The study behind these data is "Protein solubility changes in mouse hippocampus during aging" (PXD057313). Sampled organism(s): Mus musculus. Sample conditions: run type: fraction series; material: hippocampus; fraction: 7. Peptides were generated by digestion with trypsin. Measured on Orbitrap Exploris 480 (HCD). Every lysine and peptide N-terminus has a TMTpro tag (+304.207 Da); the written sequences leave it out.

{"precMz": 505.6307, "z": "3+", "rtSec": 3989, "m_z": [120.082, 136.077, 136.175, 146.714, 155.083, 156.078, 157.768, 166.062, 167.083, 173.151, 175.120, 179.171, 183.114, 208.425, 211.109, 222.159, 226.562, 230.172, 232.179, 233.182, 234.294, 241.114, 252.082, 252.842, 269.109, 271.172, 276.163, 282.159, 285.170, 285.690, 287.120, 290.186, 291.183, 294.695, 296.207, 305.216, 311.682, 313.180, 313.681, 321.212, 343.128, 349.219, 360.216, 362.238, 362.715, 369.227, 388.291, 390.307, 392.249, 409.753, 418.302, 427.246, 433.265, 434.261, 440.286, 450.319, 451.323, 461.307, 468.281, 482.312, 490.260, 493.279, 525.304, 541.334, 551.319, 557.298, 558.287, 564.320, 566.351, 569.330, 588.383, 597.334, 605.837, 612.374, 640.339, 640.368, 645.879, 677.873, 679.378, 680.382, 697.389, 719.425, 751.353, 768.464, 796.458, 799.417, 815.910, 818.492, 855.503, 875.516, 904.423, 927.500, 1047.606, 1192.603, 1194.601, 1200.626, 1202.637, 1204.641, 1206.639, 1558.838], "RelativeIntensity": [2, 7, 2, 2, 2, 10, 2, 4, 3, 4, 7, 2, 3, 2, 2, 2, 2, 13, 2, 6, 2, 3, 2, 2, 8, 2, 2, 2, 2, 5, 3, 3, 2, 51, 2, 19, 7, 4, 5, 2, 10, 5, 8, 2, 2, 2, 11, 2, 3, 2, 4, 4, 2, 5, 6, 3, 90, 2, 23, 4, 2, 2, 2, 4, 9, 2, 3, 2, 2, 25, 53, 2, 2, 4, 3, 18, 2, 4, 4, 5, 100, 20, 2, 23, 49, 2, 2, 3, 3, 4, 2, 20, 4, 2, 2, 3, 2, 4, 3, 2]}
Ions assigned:
ion	m/z
y_1	451.323
y_2	588.383
y_2 2+	294.695
y_3	719.425
y_3 2+	360.216
y_4	818.492
y_4 2+	409.753
y_5	875.516
y_7	1047.606
b_1	468.281
b_2	569.330
b_3	640.368
b_4	697.389
b_5	796.458
b_6	927.500
b_2-H2O	551.319
b_4-H2O	679.378
a_1	440.286
a_2	541.334
a_3	612.374
a_5	768.464
MH-CO internal	241.114
MH internal	269.109
immonium Y	136.077
cleaved tag	305.216
First choice: YTAGVMHK
Conf.: very high, 99%
Modifications: only the fixed ones; Molecular formula: C56[13C]14H113N13[15N]4O17S; Calculated monoisotopic mass: 1513.8572 Da; Precursor error: +8.6 ppm; Bond coverage: 7 of 7; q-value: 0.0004; Protein match: Coiled-coil domain-containing protein 85A (Ccdc85a, Q5SP85); Position in protein: 127-134; Organism: Mus musculus; Precursor neutral mass: 1513.870 Da